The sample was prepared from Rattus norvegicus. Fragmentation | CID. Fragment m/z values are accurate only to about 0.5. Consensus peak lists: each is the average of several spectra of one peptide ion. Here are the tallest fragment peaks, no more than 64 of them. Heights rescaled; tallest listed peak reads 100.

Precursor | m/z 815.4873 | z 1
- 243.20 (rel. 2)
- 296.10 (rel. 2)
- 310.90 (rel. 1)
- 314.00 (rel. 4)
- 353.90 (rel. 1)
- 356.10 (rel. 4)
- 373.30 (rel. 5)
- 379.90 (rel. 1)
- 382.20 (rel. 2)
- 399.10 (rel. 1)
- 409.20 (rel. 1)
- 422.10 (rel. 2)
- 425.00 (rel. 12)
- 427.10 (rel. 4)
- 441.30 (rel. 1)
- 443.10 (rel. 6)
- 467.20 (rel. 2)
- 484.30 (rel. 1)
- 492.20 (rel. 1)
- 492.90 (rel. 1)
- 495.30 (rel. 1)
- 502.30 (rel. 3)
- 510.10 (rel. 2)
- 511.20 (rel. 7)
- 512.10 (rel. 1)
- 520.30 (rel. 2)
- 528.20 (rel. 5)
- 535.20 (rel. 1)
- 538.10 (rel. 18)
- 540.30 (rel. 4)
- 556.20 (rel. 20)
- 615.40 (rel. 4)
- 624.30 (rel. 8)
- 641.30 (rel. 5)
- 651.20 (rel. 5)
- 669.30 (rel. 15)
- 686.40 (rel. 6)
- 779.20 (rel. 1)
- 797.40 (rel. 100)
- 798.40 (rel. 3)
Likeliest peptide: EALELLK
Probability: 0.50
Also possible: EALELIK, 0.50
The I/L forms fit the peaks equally well.
Assignments (best match):
mz,ion
502.30,y4
615.40,y5
686.40,y6
556.20,b5
669.30,b6
425.00,b4-H2O
538.10,b5-H2O
797.40,precursor-H2O